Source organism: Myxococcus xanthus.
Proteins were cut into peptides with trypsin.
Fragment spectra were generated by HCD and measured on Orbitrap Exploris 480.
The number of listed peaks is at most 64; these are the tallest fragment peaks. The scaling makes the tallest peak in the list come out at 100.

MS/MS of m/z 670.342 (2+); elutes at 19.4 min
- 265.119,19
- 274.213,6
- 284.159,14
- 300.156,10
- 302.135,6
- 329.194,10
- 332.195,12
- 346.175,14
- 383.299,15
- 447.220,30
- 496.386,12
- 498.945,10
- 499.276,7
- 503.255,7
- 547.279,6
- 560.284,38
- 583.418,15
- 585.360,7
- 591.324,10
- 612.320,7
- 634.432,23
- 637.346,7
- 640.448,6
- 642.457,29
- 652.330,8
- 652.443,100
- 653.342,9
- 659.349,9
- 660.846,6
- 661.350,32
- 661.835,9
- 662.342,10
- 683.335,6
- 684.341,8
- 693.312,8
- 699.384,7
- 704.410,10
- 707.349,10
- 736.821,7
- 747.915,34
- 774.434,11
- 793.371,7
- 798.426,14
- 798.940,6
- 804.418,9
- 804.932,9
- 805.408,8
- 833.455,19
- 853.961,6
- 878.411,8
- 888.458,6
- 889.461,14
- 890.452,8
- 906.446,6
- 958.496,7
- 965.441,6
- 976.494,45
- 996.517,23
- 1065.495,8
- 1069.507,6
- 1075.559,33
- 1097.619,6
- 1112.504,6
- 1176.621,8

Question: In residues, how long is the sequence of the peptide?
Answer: A total of 12 residues.

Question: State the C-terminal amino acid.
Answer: Lysine, symbol K.

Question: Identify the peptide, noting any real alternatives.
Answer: {"YTVSDITIN[+0.9840]GQK": "secure"}

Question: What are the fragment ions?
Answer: y9 at 976.494 | y10 at 1075.559 | y6 at 661.350 | y4 at 447.220 | b2 at 265.119 | b3-18 at 346.175 | y8 at 889.461 | y3 at 332.195 | y7 at 774.434 | precursor-17^2 13C at 662.342 | precursor-17^2 at 661.835 | b10 at 1065.495 | y11 at 1176.621 | y9-18 at 958.496 | VSD internal at 302.135